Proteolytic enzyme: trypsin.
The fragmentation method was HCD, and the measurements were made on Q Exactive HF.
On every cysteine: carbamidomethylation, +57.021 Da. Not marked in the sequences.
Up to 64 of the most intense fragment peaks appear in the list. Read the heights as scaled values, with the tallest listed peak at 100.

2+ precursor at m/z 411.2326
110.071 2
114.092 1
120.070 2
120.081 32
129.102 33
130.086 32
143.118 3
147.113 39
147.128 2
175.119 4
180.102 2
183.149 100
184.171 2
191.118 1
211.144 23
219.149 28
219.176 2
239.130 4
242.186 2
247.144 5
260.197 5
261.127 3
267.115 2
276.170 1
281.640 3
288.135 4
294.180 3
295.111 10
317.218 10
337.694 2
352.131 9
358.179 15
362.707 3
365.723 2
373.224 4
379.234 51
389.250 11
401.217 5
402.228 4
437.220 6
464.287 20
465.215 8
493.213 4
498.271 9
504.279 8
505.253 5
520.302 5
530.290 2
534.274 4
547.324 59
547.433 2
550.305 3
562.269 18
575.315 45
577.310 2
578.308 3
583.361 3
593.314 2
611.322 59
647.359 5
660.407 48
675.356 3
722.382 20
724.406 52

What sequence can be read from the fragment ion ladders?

The neutral mass is 820.451 Da for the 2+ precursor at m/z 411.2326.

y series, reading in from the C-terminus, initial value water plus a proton (19.018):
y1 147.113: +128.095 = K
y2 260.197: +113.084 = L/I
y3 317.218: +57.021 = G
y4 464.287: +147.069 = F
y5 611.322: +147.035 = M(+15.99)
y6 724.406: +113.084 = L/I
Mass difference, last y ion to MH+: 97.05 = P

Stepping through the b ions from the N-terminus, beginning from a proton (1.007):
b2 211.144: +210.137 = a gap that could be L/I + P
b3 358.179: +147.035 = M(+15.99)
b4 505.253: +147.074 = F
b5 562.269: +57.016 = G
b6 675.356: +113.087 = L/I
Delta (MH+ - H2O - last b): 128.09 = K

The matching peptide is PIM[Oxidation]FGIK; 820.452 Da is its calculated mass. The masses do not tell L from I, so that choice is not read from the ladders.

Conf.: firm, 99%
Fragment matches:
imm(F)	120.081
y1-H2O	129.102
y1-NH3	130.086
y1	147.113
a2	183.149
b2	211.144
y2-H2O	242.186
y2	260.197
internal IM[Oxidation]	261.127
internal M[Oxidation]F-CO	267.115
b3-CH4SO	294.180
internal M[Oxidation]F	295.111
y3	317.218
internal M[Oxidation]FG	352.131
b3	358.179
y6++	362.707
prec-CH4SO++	379.234
prec-H2O++	402.228
y4	464.287
internal IM[Oxidation]FG	465.215
b5-CH4SO	498.271
b4	505.253
a5	534.274
y5-CH4SO	547.324
b5	562.269
y5	611.322
a6	647.359
y6-CH4SO	660.407
b6	675.356
y6	724.406